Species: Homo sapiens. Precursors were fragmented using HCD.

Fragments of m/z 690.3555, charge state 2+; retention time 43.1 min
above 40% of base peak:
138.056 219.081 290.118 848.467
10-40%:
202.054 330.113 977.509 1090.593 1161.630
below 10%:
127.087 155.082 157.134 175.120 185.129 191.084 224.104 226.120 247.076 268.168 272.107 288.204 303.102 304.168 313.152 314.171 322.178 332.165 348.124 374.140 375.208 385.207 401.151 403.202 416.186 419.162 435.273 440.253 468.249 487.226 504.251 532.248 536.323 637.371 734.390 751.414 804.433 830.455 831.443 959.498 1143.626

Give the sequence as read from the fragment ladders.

In neutral form, the 2+ precursor at m/z 690.3555 has a mass of 1378.696 Da.

With water plus a proton (19.018) as the starting point, the y ladder from the C-terminus reads:
y1 175.120: +156.102 = R
y2 288.204: +113.084 = L/I
y3 435.273: +147.069 = F
y4 536.323: +101.050 = T
y5 637.371: +101.048 = T
y6 751.414: +114.043 = N
y7 848.467: +97.053 = P
y8 977.509: +129.042 = E
y9 1090.593: +113.084 = L/I
y10 1161.630: +71.037 = A
Step from the final y ion to the whole peptide (MH+): 218.07 = a gap (could be A + M(+15.99), or M + S, in either order)

The b ladder begins at 1.007 (a proton) and is read from the N-terminus:
b2 219.081: +218.074 = a gap (could be A + M(+15.99), or M + S, in either order)
b3 290.118: +71.037 = A
b4 403.202: +113.084 = L/I
b5 532.248: +129.046 = E

These singly charged ions give only part of the sequence: [gap 218.074]ALEPNTTFLR. Leu and Ile weigh the same, so both are written L.

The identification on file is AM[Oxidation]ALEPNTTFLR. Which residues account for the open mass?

Gap 218.074 -> AM[Oxidation] (218.073)
Its calculated mass is 1378.691 Da, and the precursor gives 1378.696.

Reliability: confident
Labelled peaks: y7 848.467 | b3 290.118 | b2 219.081 | y8 977.509 | y10 1161.630 | y9 1090.593 | y8-H2O 959.498 | b5-CH4SO 468.249 | y1 175.120 | b2-CH4SO 155.082 | b3-CH4SO 226.120 | a4 375.208 | y7-NH3 831.443 | M[Oxidation]AL internal 332.165 | AL-CO internal 157.134 | AL internal 185.129 | b4 403.202 | y4 536.323 | y5 637.371 | y6-NH3 734.390 | y6 751.414 | a2 191.084 | b3-H2O 272.107 | y3 435.273 | PNT internal 313.152 | y2 288.204 | y7-H2O 830.455 | ALE internal 314.171 | b5 532.248 | a5 504.251 | y10-H2O 1143.626